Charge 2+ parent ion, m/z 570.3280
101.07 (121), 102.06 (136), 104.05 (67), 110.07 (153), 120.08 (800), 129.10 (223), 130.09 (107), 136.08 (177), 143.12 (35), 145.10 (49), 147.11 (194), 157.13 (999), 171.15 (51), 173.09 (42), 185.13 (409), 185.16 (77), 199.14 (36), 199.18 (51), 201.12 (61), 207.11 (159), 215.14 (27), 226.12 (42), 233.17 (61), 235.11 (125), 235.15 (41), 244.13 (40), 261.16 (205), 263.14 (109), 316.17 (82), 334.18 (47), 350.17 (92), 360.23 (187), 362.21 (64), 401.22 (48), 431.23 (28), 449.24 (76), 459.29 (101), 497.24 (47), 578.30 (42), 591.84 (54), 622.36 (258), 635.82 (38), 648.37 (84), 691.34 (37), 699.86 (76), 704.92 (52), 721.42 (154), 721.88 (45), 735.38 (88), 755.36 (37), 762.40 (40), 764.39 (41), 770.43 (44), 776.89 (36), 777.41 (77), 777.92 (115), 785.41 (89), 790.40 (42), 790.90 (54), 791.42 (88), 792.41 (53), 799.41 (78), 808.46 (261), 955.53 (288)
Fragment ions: 147.11 -> y1 +K | 261.16 -> y2 +N | 360.23 -> y3 +V | 459.29 -> y4 +V | 622.36 -> y5 +Y | 721.42 -> y6 +V | 808.46 -> y7 +S | 955.53 -> y8 +F | 185.13 -> b2 +AI | 129.10 -> y1-H2O | 130.09 -> y1-NH3 | 244.13 -> y2-NH3 | 401.22 -> b4-H2O | 157.13 -> a2 | 171.15 -> internal-VV-CO | 199.14 -> internal-VV | 207.11 -> internal-FS-CO | 235.11 -> internal-FS | 235.15 -> internal-VY-CO | 263.14 -> internal-VY | 316.17 -> internal-FSV-H2O | 334.18 -> internal-FSV | 350.17 -> internal-SVY | 362.21 -> internal-VYV | 449.24 -> internal-SVYV | 497.24 -> internal-FSVY | 120.08 -> Imm-F | 136.08 -> Imm-Y
Match: AIFSVYVVNK
ID confidence: firm, 99%
Elemental formula: C55H86N12O14
Calculated monoisotopic mass: 1138.6386 Da
Matched intensity: 70%
Cleavages seen: 8 of 9
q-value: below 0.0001
Protein: Trafficking protein particle complex subunit 4 (Trappc4, Q9ES56)
Position in protein: 2-11
Neutral mass: 1138.641 Da

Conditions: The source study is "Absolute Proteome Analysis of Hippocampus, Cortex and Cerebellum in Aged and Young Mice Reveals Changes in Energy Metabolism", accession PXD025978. Biological source: Mus musculus. Brain regions lysed in SDS; MED FASP digestion with LysC then trypsin without cysteine alkylation; LC-MS/MS on Q Exactive HF; MaxQuant analysis with total protein approach quantification. Conditions of this sample: strain: C57BL/10J; extract: SDS lysate, MED FASP LysC and trypsin digest. Enzyme used for proteolysis: trypsin. The mass spectrometer used was Q Exactive HF, with HCD as the fragmentation method.